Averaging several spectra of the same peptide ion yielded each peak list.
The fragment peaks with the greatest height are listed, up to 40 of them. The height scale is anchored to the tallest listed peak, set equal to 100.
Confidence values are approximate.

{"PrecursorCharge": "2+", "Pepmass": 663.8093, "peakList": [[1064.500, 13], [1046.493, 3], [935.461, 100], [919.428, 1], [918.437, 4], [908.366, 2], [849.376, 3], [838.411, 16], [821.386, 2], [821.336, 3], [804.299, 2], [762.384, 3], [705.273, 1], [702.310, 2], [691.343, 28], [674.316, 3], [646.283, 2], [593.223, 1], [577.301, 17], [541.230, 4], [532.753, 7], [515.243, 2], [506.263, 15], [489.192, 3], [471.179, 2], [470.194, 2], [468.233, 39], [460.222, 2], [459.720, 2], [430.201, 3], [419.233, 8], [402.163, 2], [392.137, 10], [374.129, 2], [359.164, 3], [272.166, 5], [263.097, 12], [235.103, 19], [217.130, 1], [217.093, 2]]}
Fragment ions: 272.166 (y_2) | 419.233 (y_3) | 506.263 (y_4) | 577.301 (y_5) | 691.343 (y_6) | 838.411 (y_7) | 935.461 (y_8) | 468.233 (y_8++) | 1064.500 (y_9) | 532.753 (y_9++) | 263.097 (b_2) | 392.137 (b_3) | 489.192 (b_4) | 821.336 (b_7) | 908.366 (b_8) | 674.316 (y_6-NH3) | 821.386 (y_7-NH3) | 918.437 (y_8-NH3) | 459.720 (y_8-NH3++) | 1046.493 (y_9-H2O) | 374.129 (b_3-H2O) | 471.179 (b_4-H2O) | 804.299 (b_7-NH3) | 235.103 (a_2) | 359.164 (internal PFN) | 430.201 (internal PFNA) | 919.428 (y_8-NH3 13C)
Best hit: DFEPFNASFPR
ID confidence: near certain, 99%
PTMs: none | Bonds covered: 8 of 10 | Order taken from the database: D1-F2, P10-R11

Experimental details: Sample source (organism): Zea mays. Fragmentation was done with CID.